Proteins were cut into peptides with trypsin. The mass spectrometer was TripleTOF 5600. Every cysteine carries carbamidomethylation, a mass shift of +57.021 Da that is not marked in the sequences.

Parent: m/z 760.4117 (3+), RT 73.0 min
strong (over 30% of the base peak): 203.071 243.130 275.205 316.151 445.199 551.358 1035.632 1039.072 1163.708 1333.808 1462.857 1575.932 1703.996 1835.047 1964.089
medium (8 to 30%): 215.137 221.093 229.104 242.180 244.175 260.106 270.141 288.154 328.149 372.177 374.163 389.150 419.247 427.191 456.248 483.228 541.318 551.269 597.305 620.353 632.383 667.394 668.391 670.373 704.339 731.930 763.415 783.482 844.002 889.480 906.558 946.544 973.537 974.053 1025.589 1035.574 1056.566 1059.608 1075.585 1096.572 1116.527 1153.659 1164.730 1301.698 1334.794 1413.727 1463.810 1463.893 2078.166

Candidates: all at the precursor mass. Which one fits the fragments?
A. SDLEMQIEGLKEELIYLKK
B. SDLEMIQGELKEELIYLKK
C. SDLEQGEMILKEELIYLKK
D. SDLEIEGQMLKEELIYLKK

Select A (SDLEMQIEGLKEELIYLKK).

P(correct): 0.99
Annotation: internal-MQ 260.106; y2 275.205; a3 288.154; b3 316.151; internal-EEL 372.177; internal-EMQ 389.150; b4-H2O 427.191; b4 445.199; y4 551.358; y12 2+ 731.930; y14-NH3 2+ 844.002; y7 906.558; y16-H2O 2+ 973.537; y17 2+ 1039.072; b10 1116.527; y9 1163.708; y11 1333.808; y12 1462.857; y13 1575.932; y14 1703.996; y15 1835.047; y16 1964.089